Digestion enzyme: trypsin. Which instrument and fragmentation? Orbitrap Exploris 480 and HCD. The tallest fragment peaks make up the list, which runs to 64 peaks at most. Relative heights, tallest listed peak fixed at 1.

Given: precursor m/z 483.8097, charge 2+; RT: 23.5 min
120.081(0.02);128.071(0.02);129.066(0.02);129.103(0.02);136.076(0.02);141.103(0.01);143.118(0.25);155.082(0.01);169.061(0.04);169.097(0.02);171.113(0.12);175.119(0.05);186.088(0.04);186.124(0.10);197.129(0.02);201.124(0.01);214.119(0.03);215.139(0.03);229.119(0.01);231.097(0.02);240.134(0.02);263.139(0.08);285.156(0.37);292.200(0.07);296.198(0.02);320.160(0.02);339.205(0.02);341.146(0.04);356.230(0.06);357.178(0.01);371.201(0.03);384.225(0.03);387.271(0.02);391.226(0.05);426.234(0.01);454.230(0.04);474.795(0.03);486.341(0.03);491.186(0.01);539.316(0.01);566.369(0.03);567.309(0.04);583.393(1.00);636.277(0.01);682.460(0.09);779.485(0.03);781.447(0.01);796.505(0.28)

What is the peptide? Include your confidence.
GINVPVVIR
P(correct): 99%

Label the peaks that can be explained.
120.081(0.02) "unassigned";128.071(0.02) "unassigned";129.066(0.02) "unassigned";129.103(0.02) "unassigned";136.076(0.02) "unassigned";141.103(0.01) "unassigned";143.118(0.25) "a2";155.082(0.01) "unassigned";169.061(0.04) "unassigned";169.097(0.02) "unassigned";171.113(0.12) "b2";175.119(0.05) "y1";186.088(0.04) "unassigned";186.124(0.10) "NV-CO internal";197.129(0.02) "VP internal";201.124(0.01) "unassigned";214.119(0.03) "NV internal";215.139(0.03) "unassigned";229.119(0.01) "unassigned";231.097(0.02) "unassigned";240.134(0.02) "unassigned";263.139(0.08) "unassigned";285.156(0.37) "b3";292.200(0.07) "y5++";296.198(0.02) "VPV internal";320.160(0.02) "unassigned";339.205(0.02) "unassigned";341.146(0.04) "unassigned";356.230(0.06) "a4";357.178(0.01) "unassigned";371.201(0.03) "unassigned";384.225(0.03) "b4";387.271(0.02) "y3";391.226(0.05) "unassigned";426.234(0.01) "unassigned";454.230(0.04) "unassigned";474.795(0.03) "unassigned";486.341(0.03) "y4";491.186(0.01) "unassigned";539.316(0.01) "unassigned";566.369(0.03) "y5-NH3";567.309(0.04) "unassigned";583.393(1.00) "y5";636.277(0.01) "unassigned";682.460(0.09) "y6";779.485(0.03) "y7-NH3";781.447(0.01) "unassigned";796.505(0.28) "y7"